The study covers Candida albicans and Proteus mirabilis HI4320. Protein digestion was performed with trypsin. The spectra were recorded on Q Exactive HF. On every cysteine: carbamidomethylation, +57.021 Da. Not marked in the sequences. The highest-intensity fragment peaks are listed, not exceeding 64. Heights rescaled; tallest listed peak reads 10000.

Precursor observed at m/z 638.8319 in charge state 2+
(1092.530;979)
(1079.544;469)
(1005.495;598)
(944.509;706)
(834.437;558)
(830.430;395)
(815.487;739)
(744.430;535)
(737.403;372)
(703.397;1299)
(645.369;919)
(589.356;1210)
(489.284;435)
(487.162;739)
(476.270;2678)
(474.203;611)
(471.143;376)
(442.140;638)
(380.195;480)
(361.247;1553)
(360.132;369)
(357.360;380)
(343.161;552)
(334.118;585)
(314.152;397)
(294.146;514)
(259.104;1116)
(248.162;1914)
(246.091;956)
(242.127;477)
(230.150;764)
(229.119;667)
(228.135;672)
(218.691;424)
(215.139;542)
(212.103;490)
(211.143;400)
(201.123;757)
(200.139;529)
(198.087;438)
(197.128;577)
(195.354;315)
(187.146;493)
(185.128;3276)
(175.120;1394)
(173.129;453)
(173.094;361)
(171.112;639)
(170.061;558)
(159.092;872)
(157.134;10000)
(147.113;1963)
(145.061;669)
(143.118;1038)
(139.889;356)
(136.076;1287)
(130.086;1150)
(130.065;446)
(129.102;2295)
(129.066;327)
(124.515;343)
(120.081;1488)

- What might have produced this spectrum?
  ALSGNMNIDLTK
How sure: very high
Other candidates: none

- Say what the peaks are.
  y1-H2O 129.102; y1-NH3 130.086; internal SG 145.061; y1 147.113; a2 157.134; internal LS-CO 173.129; b2 185.128; internal LT-CO 187.146; internal LT-H2O 197.128; internal NI-CO 200.139; internal LS 201.123; internal LT 215.139; internal NI 228.135; internal ID 229.119; y2-H2O 230.150; internal NM 246.091; y2 248.162; internal SGN 259.104; internal NID 343.161; internal NMN 360.132; y3 361.247; internal MNID 474.203; y4 476.270; y5 589.356; y6 703.397; y7 834.437; y9 1005.495; y10 1092.530